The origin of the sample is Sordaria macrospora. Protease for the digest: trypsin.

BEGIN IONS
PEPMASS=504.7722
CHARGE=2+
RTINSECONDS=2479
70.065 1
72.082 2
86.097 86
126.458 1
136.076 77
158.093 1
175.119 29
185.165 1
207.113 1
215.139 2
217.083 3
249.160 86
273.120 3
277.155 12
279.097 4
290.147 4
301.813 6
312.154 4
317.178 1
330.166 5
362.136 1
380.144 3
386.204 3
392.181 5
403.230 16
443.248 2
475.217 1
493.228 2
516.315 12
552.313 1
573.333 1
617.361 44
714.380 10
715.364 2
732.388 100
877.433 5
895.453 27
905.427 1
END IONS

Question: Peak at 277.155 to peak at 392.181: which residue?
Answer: Gap 115.026: aspartate (D), residue mass 115.027.

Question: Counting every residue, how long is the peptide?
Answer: 8 residues long.

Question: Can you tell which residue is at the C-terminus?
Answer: Arginine (R).

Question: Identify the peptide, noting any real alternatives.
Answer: LYDTLIDR
Conf.: secure, 99%

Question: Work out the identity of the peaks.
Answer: y6 = 732.388, a2 = 249.160, Imm-L/I = 86.097, Imm-Y = 136.076, y5 = 617.361, y1 = 175.119, y7 = 895.453, y3 = 403.230, b2 = 277.155, y4 = 516.315, y6-H2O = 714.380, b3 = 392.181, internal DTL = 330.166, internal DTL-H2O = 312.154, y2 = 290.147, internal YD = 279.097, internal DT = 217.083, y2-NH3 = 273.120, y3-NH3 = 386.204, internal YDT = 380.144, y6-NH3 = 715.364, internal TL = 215.139, b4 = 493.228, internal DTLI = 443.248, internal YDT-H2O = 362.136, b4-H2O = 475.217, y1-NH3 = 158.093

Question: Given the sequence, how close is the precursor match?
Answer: By calculation the m/z is 504.7717, which means an error of +1.1 ppm.

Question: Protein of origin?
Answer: HECT-type E3 ubiquitin transferase (SMACR_06263, A0A8S8ZDN5), residues 1618 to 1625.

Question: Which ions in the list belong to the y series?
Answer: y1, y2, y3, y4, y5, y6 and y7.

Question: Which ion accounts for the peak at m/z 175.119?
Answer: m/z 175.119 is labelled y1, which refers to the last residue (R), charge 1+.